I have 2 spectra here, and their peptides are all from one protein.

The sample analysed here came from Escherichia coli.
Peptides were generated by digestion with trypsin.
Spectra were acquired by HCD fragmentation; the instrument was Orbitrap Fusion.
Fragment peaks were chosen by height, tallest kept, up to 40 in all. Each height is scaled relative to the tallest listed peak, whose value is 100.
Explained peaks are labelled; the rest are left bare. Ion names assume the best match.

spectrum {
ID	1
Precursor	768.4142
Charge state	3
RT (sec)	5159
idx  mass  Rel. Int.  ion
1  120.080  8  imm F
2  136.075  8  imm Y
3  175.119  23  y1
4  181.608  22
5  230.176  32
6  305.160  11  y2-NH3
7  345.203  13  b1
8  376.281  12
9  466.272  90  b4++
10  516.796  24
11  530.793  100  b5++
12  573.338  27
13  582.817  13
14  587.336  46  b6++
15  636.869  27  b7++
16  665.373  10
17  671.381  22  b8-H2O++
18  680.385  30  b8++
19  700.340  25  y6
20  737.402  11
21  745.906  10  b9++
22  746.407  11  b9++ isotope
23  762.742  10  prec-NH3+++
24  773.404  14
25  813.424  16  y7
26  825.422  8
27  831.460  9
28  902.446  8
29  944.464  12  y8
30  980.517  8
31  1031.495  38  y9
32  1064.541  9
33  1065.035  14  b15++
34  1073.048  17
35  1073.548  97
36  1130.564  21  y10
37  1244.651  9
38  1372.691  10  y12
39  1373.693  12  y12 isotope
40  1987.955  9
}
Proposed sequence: (tmt)-DK(tmt)NDEIVSMLGASYFR
Confidence in the match: confident, 99%

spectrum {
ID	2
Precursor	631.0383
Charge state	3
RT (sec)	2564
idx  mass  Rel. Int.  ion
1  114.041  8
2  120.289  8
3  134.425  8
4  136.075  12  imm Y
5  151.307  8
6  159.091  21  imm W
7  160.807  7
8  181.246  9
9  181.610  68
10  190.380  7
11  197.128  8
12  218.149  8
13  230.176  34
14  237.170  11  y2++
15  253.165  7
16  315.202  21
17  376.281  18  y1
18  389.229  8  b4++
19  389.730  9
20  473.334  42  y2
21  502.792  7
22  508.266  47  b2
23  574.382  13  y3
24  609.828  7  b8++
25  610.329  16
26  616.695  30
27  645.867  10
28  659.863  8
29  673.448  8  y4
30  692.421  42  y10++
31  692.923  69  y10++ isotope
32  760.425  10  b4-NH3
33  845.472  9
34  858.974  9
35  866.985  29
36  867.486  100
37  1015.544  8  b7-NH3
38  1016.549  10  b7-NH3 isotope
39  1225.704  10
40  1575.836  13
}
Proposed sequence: (tmt)-YDLRPSAWVTPK(tmt)
Confidence in the match: confident, 99%

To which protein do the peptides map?
Glucans biosynthesis protein G (mdoG, P67556).

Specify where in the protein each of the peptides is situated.
DKNDEIVSMLGASYFR (143-158), YDLRPSAWVTPK (329-340).

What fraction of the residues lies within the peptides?
5% coverage, from 28 of 511 residues.